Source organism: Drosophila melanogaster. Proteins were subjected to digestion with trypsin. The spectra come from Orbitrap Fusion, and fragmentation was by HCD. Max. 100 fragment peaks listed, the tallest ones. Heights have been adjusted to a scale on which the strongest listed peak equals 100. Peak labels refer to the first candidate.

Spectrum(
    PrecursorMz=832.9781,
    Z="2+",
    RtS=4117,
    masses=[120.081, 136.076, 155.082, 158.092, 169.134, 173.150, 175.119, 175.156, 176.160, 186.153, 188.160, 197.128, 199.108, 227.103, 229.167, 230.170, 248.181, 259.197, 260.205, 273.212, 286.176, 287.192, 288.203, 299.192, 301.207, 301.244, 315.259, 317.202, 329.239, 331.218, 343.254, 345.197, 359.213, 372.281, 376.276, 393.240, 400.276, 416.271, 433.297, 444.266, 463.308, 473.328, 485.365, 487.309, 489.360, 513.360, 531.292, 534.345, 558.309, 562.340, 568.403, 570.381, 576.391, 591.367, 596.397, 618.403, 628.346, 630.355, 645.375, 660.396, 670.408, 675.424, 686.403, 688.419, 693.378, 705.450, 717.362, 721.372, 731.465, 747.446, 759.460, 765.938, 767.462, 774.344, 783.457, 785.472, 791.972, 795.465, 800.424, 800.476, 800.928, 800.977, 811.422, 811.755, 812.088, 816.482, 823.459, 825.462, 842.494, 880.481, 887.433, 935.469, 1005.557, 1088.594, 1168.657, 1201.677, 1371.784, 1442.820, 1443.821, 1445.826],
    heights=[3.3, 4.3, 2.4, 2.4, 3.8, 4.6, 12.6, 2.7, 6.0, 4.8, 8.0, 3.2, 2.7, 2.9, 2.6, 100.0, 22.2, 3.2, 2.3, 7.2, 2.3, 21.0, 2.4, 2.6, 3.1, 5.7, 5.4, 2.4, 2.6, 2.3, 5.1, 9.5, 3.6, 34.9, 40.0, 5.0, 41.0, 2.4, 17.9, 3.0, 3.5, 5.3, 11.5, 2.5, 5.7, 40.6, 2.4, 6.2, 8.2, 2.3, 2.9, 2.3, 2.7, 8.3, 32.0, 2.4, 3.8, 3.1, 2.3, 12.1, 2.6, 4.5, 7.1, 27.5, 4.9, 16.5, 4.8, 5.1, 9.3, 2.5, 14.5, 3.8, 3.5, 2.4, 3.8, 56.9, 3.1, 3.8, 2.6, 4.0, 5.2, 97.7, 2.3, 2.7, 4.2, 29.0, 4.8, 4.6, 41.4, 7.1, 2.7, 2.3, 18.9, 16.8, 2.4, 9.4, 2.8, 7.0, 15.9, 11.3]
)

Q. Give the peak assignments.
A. 376.276 is y(1) +K(+229.16) | 433.297 is y(2) +G | 534.345 is y(3) +T | 591.367 is y(4) +G | 688.419 is y(5) +P | 785.472 is y(6) +P | 393.240 is y(6)^2 | 842.494 is y(7) +G | 1005.557 is y(8) +Y | 287.192 is b(1) +(+229.16)-G | 400.276 is b(2) +I | 513.360 is b(3) +L | 660.396 is b(4) +M(+15.99) | 823.459 is b(5) +Y | 880.481 is b(6) +G | 416.271 is y(2)-17 | 670.408 is y(5)-18 | 767.462 is y(6)-18 | 825.462 is y(7)-17 | 1088.594 is y(9)-64 | 1201.677 is y(10)-64 | 596.397 is b(4)-64 | 759.460 is b(5)-64 | 816.482 is b(6)-64 | 1168.657 is b(10)-64 | 259.197 is a(1) | 372.281 is a(2) | 485.365 is a(3) | 795.465 is a(5) | 800.977 is p-64^2 | 136.076 is imm Y | 230.170 is cleaved tag

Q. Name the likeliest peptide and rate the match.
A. (+229.16)-GILM(+15.99)YGPPGTGK(+229.16)
Reliability: 0.99

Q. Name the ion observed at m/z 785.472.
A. Peak m/z 785.472 -> y(6): the last 6 residues (PPGTGK), charge 1+.

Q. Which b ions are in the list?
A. b1, b2, b3, b4, b5 and b6.

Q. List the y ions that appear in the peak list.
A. y1, y2, y3, y4, y5, y6, y7 and y8.